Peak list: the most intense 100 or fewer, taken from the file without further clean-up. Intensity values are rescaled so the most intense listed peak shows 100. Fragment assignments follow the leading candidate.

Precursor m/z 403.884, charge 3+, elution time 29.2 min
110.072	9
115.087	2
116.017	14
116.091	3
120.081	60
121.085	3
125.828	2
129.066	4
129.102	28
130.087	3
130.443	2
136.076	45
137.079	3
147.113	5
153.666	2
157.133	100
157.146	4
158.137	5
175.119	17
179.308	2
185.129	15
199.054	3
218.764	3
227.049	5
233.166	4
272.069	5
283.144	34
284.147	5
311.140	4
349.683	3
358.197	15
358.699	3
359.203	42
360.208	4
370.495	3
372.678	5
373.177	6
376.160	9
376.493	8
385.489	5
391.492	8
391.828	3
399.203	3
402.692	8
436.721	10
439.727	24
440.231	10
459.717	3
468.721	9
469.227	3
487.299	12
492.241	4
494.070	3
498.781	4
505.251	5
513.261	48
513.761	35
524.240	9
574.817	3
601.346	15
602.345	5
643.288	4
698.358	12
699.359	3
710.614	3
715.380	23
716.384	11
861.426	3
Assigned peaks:
y1 +R 175.12
y3 +PS 359.20
y4 +K 487.30
y5 +N 601.35
y6 +N 715.38
y6²⁺ 358.20
y7²⁺ +Y 439.73
y8²⁺ +F 513.26
b2 +AI 185.13
y6-NH3 698.36
y6-NH3²⁺ 349.68
y7-NH3 861.43
a2 157.13
int FY-CO 283.14
int FY 311.14
immonium F 120.08
immonium Y 136.08
immonium F M+1 121.09
immonium Y M+1 137.08
a2 M+1 158.14
int FY-CO M+1 284.15
y6²⁺ M+1 358.70
y3 M+1 360.21
y7²⁺ M+1 440.23
y8²⁺ M+1 513.76
y5 M+1 602.35
y6-NH3 M+1 699.36
y6 M+1 716.38
Sequence: AIFYNNKPSR
Reliability: 0.99
Chemical formula: C55H84N16O15
Calculated monoisotopic mass: 1208.6302 Da
Matched intensity: 72%
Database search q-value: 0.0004
Neutral mass: 1208.630 Da
Order not shown by the fragments: A1-I2, P8-S9

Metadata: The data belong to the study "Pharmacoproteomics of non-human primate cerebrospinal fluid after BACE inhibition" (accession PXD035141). This one is from Macaca mulatta. Conditions of this sample: material: cerebrospinal fluid. Enzyme used for proteolysis: trypsin. Spectra were recorded on Q Exactive using HCD fragmentation.